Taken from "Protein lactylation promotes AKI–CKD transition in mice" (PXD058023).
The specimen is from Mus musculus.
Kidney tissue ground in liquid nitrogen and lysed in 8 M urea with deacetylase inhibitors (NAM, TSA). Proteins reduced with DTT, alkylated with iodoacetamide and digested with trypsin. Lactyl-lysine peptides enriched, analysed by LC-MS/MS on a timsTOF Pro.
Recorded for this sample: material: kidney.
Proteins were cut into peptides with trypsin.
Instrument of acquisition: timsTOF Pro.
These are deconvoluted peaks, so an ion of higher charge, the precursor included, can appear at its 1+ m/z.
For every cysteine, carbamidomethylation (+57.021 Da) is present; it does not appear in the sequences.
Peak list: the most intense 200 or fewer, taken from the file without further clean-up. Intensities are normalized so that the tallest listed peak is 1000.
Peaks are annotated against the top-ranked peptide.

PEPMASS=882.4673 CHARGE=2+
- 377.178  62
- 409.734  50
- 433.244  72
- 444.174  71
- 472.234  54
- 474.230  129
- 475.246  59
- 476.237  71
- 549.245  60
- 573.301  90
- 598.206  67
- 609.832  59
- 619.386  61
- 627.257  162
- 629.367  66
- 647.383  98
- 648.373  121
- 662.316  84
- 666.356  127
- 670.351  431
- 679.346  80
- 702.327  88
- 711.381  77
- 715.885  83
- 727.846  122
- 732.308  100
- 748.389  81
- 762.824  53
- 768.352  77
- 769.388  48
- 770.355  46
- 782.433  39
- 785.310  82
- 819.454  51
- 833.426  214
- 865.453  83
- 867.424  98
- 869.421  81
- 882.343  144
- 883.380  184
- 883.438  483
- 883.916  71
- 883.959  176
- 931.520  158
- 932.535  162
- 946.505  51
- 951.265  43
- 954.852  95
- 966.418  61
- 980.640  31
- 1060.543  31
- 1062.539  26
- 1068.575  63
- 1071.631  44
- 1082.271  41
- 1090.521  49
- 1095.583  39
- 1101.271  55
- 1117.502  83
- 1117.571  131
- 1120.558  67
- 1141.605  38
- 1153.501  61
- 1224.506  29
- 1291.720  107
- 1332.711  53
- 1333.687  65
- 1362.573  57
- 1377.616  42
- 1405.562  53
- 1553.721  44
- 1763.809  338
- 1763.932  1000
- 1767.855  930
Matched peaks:
377.178 → y3 +DSR
474.230 → y4 +P
573.301 → y5 +V
670.351 → y6 +P
833.426 → y7 +Y
946.505 → y8 +I
1060.543 → y9 +N
1117.571 → y10 +G
666.356 → y11++ +K(+86.04)
715.885 → y12++ +V
433.244 → b4
647.383 → b5 +K(+86.04)
931.520 → b8 +GNI
629.367 → b5-H2O
619.386 → a5
1763.932 → parent
Putative peptide: GYLVK(+86.04)GNIYPVPDSR, 0.90
Modified residues: hydroxyisobutyrylation on K5 | Chemical formula: C81H126N20O24 | Theoretical neutral mass: 1762.9254 Da | Matched intensity: 33% | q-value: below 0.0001 | Protein: L-2-hydroxyglutarate dehydrogenase, mitochondrial (L2hgdh, Q91YP0) | Position in protein: 294-308 | Organism: Mus musculus | Precursor neutral mass: 1762.920 Da